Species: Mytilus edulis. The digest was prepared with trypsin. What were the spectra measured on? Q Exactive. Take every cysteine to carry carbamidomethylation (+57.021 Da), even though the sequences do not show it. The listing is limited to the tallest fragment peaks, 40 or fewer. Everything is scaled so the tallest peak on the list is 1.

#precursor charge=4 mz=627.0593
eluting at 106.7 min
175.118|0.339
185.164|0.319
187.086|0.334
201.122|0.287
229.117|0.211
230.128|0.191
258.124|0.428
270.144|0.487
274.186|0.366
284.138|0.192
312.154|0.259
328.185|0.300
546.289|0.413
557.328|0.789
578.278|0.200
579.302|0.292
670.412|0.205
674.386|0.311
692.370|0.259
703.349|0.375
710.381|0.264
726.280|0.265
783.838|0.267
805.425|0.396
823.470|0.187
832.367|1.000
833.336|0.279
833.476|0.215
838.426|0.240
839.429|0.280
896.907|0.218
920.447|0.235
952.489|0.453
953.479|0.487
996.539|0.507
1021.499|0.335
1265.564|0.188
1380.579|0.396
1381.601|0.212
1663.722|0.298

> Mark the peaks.
y(1) +R (175.12), y(4) +ELE (546.29), y(5) +K (674.39), y(6) +M (805.43), y(7) +D (920.45), y(8) +T (1021.50), y(10) +DE (1265.56), y(11) +D (1380.58), y(12)^2 +W (783.84), y(13) +P (1663.72), y(13)^2 (832.37), b(3)-18 (270.14), int VLD (328.19)

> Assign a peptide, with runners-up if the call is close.
SSIVLDVKPWDDETDMKELER (prob. 0.99)

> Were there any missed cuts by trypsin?
It contains 1, located after K17.

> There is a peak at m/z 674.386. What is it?
The identity of the m/z 674.386 peak is y(5): the last 5 residues (KELER), charge 1+.

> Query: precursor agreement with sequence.
Compared with the calculated m/z (627.0599), the error amounts to -0.9 ppm.